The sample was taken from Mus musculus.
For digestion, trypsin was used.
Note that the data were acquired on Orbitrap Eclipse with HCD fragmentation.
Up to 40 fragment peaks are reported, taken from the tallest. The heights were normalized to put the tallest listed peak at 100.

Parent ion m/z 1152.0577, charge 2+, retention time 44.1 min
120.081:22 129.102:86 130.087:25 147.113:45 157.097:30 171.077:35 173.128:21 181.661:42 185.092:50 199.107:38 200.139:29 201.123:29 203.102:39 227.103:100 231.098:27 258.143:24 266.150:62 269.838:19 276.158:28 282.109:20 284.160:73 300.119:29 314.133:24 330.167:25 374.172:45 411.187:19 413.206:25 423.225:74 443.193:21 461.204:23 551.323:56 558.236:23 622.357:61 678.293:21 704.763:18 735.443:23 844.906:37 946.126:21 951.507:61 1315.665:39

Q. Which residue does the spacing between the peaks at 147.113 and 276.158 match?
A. They sit 129.045 apart, and that matches glutamate (E) (residue mass 129.043).

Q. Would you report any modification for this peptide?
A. No, there is none to report.

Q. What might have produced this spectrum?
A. LSTEPSPEFSNYSEIAKFEK - confident

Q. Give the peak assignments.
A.
mz,ion
147.113,y1+
276.158,y2+
423.225,y3+
551.323,y4+
622.357,y5+
735.443,y6+
951.507,y8+
1315.665,y11+
844.906,y14++
201.123,b2+
129.102,y1-H2O+
130.087,y1-NH3+
258.143,y2-H2O+
284.160,b3-H2O+
413.206,b4-H2O+
173.128,a2+
157.097,internal-PS-CO
185.092,internal-PS
199.107,internal-EP-CO
200.139,internal-AK
203.102,internal-TE-CO
227.103,internal-EP
231.098,internal-TE
314.133,internal-EPS
330.167,internal-SEI
374.172,internal-PEF
411.187,internal-EPSP
461.204,internal-SPEF
120.081,Imm-F

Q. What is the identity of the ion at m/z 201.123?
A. m/z 201.123: b2+, the first 2 residues (LS), charge 1+.